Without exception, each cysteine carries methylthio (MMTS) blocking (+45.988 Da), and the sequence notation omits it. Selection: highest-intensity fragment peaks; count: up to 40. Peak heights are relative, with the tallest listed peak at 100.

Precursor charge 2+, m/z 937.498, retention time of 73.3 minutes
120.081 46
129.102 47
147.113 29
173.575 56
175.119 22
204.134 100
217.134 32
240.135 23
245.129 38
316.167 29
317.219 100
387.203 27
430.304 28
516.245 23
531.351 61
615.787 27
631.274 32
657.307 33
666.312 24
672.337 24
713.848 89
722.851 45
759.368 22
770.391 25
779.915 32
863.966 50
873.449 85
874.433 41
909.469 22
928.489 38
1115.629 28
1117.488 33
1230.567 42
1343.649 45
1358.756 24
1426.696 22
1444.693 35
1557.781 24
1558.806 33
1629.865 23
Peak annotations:
y1 +K	147.113
y2 +G	204.134
y3 +I	317.219
y4 +I	430.304
y5 +T	531.351
y10	1115.629
y12 +DK	1358.756
y14²⁺ +AE	779.915
y15 +A	1629.865
y16²⁺ +P	863.966
b2 +FP	245.129
b3 +A	316.167
b4 +A	387.203
b5 +E	516.245
b6 +D	631.274
b7 +K	759.368
b10 +DQD	1117.488
b11 +L	1230.567
b11²⁺	615.787
b12 +I	1343.649
b13 +T	1444.693
b13²⁺	722.851
b14 +I	1557.781
y1-H2O	129.102
b13-H2O	1426.696
b13-H2O²⁺	713.848
b14-H2O²⁺	770.391
a2	217.134
parent-H2O²⁺	928.489
int. PAA	240.135
immonium F	120.081
Putative peptide: FPAAEDKDQDLITIIGK 99%
Modifications: none | Elemental formula: C84H136N20O28 | Calculated mass: 1872.9833 Da | Intensity explained: 78% | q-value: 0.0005 | Source protein: Vigilin (Hdlbp, Q8VDJ3) | Residues: 763-779 | Precursor neutral mass: 1872.981 Da | Cleavage: one end was not made by the enzyme

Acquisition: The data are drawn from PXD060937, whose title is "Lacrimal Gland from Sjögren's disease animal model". Sample: Mus musculus. The study compares the lacrimal gland proteome of a mouse model of Sjögren's disease and aqueous-deficient dry eye with wild-type control mice. Lacrimal glands from 38-week-old male NOD-derived NOR/LtJ mice and age- and sex-matched BALB/c controls were analysed by label-free quantitative proteomics. Sample conditions: material: lacrimal gland; strain: BALB/c; health: healthy control; time: 38 weeks of age; extract: urea lysate, S-Trap tryptic digest. The sample was digested using trypsin. For these measurements the instrument was Orbitrap Fusion ETD and fragmentation was done by HCD.